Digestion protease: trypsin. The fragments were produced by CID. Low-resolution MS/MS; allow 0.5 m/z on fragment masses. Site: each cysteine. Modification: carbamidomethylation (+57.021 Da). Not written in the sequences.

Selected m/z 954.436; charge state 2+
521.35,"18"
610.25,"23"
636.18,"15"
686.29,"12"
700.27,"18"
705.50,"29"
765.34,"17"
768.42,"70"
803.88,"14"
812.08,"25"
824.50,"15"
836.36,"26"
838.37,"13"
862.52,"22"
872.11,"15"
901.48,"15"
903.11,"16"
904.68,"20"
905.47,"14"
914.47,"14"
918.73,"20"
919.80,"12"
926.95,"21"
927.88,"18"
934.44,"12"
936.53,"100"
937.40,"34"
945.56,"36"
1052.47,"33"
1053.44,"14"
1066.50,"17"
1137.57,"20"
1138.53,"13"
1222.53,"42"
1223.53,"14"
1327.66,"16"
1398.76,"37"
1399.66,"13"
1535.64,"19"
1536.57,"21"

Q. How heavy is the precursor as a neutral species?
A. Mass (neutral) 1906.857 Da, computed as (m/z − 1.00728) × 2.

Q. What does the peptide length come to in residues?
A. 18 residues in total.

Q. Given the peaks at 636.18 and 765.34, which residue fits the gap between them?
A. The distance between the peaks is 129.16, which fits the residue mass of glutamate (E), 129.04.

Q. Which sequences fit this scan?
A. LATSPTDGLDTAEDSMQR
P(correct): 99%

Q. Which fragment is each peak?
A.
521.35 y4
636.18 y5 +D
765.34 y6 +E
836.36 y7 +A
1052.47 y9 +DT
1222.53 y11 +GL
1535.64 y14 +PTD
768.42 y14^2
812.08 y15^2 +S
862.52 y16^2 +T
686.29 b7
838.37 b9-H2O
945.56 precursor-H2O^2
1053.44 y9 M+1
1223.53 y11 M+1
1536.57 y14 M+1